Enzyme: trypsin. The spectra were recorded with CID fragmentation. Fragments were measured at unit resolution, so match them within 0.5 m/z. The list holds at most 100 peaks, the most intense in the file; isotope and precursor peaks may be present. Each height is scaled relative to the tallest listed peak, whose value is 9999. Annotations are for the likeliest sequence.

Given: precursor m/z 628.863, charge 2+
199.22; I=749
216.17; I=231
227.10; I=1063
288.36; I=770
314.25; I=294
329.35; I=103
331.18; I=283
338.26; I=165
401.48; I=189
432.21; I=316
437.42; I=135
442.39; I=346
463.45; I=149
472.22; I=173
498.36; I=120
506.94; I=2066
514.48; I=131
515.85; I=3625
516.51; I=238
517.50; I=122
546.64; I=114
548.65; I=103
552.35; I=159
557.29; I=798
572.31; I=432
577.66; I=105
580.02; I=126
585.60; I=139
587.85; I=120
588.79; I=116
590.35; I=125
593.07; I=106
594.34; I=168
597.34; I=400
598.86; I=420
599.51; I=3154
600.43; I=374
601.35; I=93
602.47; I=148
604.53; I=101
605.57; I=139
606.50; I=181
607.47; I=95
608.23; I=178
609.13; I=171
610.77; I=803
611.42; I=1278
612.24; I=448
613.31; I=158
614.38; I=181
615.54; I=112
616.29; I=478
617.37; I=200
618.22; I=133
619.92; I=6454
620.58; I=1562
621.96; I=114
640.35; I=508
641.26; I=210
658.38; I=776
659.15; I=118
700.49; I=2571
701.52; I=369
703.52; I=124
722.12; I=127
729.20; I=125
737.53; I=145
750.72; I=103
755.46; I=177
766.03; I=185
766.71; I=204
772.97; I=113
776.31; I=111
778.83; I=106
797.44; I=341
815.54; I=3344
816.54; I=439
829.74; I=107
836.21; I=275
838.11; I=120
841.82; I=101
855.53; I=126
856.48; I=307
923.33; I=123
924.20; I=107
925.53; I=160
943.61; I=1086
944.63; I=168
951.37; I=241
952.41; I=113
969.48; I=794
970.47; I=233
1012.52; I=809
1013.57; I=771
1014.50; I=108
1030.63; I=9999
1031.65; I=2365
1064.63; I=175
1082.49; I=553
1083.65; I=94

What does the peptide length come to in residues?
Length: 11 residues.

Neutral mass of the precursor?
That works out to 1255.711 Da: (m/z − 1.00728) × 2.

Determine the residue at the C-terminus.
That is arginine (R).

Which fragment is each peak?
288.36 y(2) +LR
599.51 y(5) +LTP
815.54 y(7) +ES
1030.63 y(9) +QS
515.85 y(9)^2
227.10 b(2) +LI
442.39 b(4) +QS
658.38 b(6) +ES
969.48 b(9) +LTP
1082.49 b(10) +L
797.44 y(7)-18
1012.52 y(9)-18
506.94 y(9)-18^2
640.35 b(6)-18
199.22 a(2)
619.92 precursor-18^2
600.43 y(5)+i
816.54 y(7)+i
970.47 b(9)+i
1031.65 y(9)+i
1083.65 b(10)+i

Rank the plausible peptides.
LIQSESLTPLR [probable] / LISQESLTPLR [unlikely]
The order of two neighbouring residues is in doubt.

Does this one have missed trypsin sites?
None present.

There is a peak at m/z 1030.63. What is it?
The ion y(9) gives the peak at m/z 1030.63; it corresponds to the last 9 residues (QSESLTPLR), charge 1+.

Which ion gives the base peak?
You are looking at y(9) at m/z 1030.63, which corresponds to the last 9 residues (QSESLTPLR), charge 1+.

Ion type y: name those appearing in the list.
y2, y5, y7 and y9.